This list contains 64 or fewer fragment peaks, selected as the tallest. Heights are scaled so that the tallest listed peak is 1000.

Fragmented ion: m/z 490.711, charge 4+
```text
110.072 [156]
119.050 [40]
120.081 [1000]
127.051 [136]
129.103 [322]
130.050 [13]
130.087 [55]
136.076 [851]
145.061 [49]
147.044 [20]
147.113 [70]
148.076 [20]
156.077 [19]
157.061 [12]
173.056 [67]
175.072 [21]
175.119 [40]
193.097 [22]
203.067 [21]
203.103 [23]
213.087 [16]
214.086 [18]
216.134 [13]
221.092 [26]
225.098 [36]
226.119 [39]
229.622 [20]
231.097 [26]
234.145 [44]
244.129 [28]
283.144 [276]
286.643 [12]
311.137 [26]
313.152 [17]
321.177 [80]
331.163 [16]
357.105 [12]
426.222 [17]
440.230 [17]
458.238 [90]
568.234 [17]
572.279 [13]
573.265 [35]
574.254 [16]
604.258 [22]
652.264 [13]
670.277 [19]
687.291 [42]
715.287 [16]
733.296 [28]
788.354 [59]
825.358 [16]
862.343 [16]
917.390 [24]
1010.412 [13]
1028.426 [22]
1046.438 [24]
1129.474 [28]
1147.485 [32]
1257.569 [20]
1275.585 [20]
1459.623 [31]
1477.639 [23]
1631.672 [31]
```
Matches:
  FYGDSDKTEETN[Deamidated]NHSSK, 0.75
  FYGDSDKTEETNN[Deamidated]HSSK, 0.25
Positional isomers that this scan does not fully resolve.
Fragment annotation (best match): 147.113: y1+, 234.145: y2+, 321.177: y3+, 458.238: y4+, 229.622: y4++, 572.279: y5+, 286.643: y5++, 788.354: y7+, 917.390: y8+, 1046.438: y9+, 1147.485: y10+, 1275.585: y11+, 1477.639: y13+, 311.137: b2+, 129.103: y1-H2O+, 130.087: y1-NH3+, 216.134: y2-H2O+, 440.230: y4-H2O+, 670.277: y6-NH3+, 1028.426: y9-H2O+, 1129.474: y10-H2O+, 1257.569: y11-H2O+, 687.291: y12-NH3++, 1459.623: y13-H2O+, 1631.672: y15-H2O+, 283.144: a2+, 145.061: internal GD-CO, 157.061: internal SS-H2O, 173.056: internal GD, 175.072: internal SS, 193.097: internal YG-CO, 203.067: internal DS, 203.103: internal TE-CO, 213.087: internal TE-H2O, 221.092: internal YG, 225.098: internal HS, 231.097: internal TE, 244.129: internal DK, 313.152: internal SDK-H2O, 331.163: internal SDK, 110.072: imm(H), 120.081: imm(F), 136.076: imm(Y)

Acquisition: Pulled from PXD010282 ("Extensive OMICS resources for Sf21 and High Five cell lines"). Species listed for the study: Spodoptera frugiperda and Trichoplusia ni. Recorded for this sample: strain: Sf21; material: cells; extract: tryptic peptides, high pH reversed-phase prefractionated; method: MaxQuant Andromeda peak list, HCD FTMS. Enzyme: trypsin. The peak lists were processed by MaxQuant, which moves fragments of known charge to their 1+ m/z.